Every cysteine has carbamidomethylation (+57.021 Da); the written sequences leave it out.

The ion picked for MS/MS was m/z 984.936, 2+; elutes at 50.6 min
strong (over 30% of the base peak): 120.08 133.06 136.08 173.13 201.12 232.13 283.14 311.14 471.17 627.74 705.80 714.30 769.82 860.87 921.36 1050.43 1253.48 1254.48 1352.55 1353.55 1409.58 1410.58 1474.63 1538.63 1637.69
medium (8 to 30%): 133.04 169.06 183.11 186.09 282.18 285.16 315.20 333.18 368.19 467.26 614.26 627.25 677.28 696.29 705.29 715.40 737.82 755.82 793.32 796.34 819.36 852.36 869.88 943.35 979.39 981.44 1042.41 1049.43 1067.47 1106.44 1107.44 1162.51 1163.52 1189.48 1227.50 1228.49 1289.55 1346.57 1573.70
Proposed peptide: FYCSPHQ[Deamidated]GAGM[Oxidation]VGQVTVN - very likely
Formula: C84H125N23O28S2 | Monoisotopic mass: 1967.8506 Da | Explained intensity: 45% | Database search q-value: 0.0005 | Protein match: Plastocyanin, chloroplastic (PETE, P16002) | Location: 151-168 | Measured neutral mass: 1967.857 Da | Order not shown by the fragments: F1-Y2, S4-Q7, G8-A9, Q14-V15
Annotation: 283.14 a2, 1254.48 b11 isotope, 1253.48 b11, 133.06 y1, 232.13 y2, 311.14 b2, 471.17 b3, 120.08 imm(F), 860.87 b16-NH3++, 705.80 b13++ isotope, 136.08 imm(Y), 1050.43 b9 isotope, 921.36 b7, 1409.58 b13, 1352.55 b12, 1049.43 b9, 186.09 int(GAG), 285.16 int(VGQ), 1107.44 b10 isotope, 705.29 b13++, 1106.44 b10, 696.29 b13-H2O++, 133.04 imm(C(cam)), 627.25 b11++, 333.18 y3, 1189.48 b11-CH4SO

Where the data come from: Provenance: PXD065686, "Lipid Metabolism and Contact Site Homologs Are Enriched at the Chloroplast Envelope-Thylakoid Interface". Biological source: Lathyrus oleraceus. Recorded for this sample: material: chloroplast membrane fraction; extract: sucrose gradient membrane fraction, in-gel tryptic digest. The proteins were cleaved with trypsin. Acquisition was done on Orbitrap Eclipse.